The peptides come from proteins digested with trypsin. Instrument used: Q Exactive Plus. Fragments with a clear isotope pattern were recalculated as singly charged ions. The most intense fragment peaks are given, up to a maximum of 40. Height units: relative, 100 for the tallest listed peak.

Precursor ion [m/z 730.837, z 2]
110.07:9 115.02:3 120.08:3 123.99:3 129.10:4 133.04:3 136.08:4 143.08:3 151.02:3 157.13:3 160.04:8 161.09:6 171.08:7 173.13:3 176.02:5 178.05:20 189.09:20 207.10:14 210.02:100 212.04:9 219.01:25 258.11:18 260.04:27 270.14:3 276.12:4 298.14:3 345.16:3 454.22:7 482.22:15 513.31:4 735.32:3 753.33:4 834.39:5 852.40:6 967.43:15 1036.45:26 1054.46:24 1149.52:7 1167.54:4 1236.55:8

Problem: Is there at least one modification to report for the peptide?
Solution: Yes, the following: carbamidomethylation on C3.

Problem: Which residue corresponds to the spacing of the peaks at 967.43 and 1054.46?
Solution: Taking the difference yields 87.03, in agreement with serine (S), residue mass 87.03.

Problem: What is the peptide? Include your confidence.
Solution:
1) ALC[Carbamidomethyl]HPSSVDSLSTS, 99%

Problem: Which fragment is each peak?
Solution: 110.07 = immonium H; 133.04 = immonium C(cam); 157.13 = a(2)+; 189.09 = y(2)-H2O+; 207.10 = y(2)+; 276.12 = y(3)-H2O+; 345.16 = b(3)+; 454.22 = a(4)+; 482.22 = b(4)+; 735.32 = b(7)-H2O+; 753.33 = b(7)+; 834.39 = b(8)-H2O+; 852.40 = b(8)+; 967.43 = b(9)+; 1036.45 = b(10)-H2O+; 1054.46 = b(10)+; 1149.52 = b(11)-H2O+; 1167.54 = b(11)+; 1236.55 = b(12)-H2O+

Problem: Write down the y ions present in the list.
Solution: y2.

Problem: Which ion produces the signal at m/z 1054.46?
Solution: Peak at m/z 1054.46, assigned b(10)+: the first 10 residues (ALCHPSSVDS), charge 1+.